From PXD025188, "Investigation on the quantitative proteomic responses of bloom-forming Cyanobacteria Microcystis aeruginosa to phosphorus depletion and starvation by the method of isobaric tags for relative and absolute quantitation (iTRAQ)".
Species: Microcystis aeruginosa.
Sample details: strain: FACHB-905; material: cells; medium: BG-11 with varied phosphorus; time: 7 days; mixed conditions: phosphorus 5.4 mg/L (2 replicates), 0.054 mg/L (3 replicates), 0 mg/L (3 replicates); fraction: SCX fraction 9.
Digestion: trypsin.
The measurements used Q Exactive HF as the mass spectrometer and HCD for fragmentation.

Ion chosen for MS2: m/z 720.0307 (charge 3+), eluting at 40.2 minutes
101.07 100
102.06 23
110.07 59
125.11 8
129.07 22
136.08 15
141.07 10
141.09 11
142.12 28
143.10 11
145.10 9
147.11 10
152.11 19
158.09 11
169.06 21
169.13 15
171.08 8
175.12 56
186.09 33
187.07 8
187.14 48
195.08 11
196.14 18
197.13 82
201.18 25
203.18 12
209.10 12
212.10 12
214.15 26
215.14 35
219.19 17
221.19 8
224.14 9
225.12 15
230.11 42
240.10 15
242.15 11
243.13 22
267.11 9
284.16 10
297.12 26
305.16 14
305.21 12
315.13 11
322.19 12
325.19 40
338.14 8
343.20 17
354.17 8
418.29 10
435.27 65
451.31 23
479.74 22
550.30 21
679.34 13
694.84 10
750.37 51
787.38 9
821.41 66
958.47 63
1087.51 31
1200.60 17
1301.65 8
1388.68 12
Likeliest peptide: LTQLEGQSTLEHAAEDIFR, probability 0.99
PTMs: none | Chemical formula: C93H148N26O33 | Theoretical neutral mass: 2157.0702 Da | Precursor mass error: +0.0 ppm | Explained intensity: 73% | Source protein: Transaldolase (tal, B0JSK1) | Location: 322-340 | Measured neutral mass: 2157.070 Da | Residues the ladder does not order: L1-T2, L4-E5, G6-Q7, T9-L10
Ion assignments: imm Q at 101.07; imm E at 102.06; imm H at 110.07; y1-NH3 at 158.09; int. EG-H2O at 169.06; y1 at 175.12; int. GQ at 186.09; int. EG at 187.07; a2 at 187.14; b2-H2O at 197.13; int. HA at 209.10; int. TQ-H2O at 212.10; int. QL-CO at 214.15; b2 at 215.14; int. LE-H2O at 225.12; int. TQ at 230.11; int. QL at 242.15; int. LE at 243.13; int. EH at 267.11; int. EGQ-H2O at 297.12; y2-NH3 at 305.16; int. EGQ at 315.13; y2 at 322.19; b3-H2O at 325.19; int. EHA at 338.14; b3 at 343.20; y3 at 435.27; y8(2+) at 479.74; y4 at 550.30; y5 at 679.34; y12(2+) at 694.84; y6 at 750.37; y14(2+) at 787.38; y7 at 821.41; y9 at 1087.51; b11 at 1200.60; y11 at 1301.65; y12 at 1388.68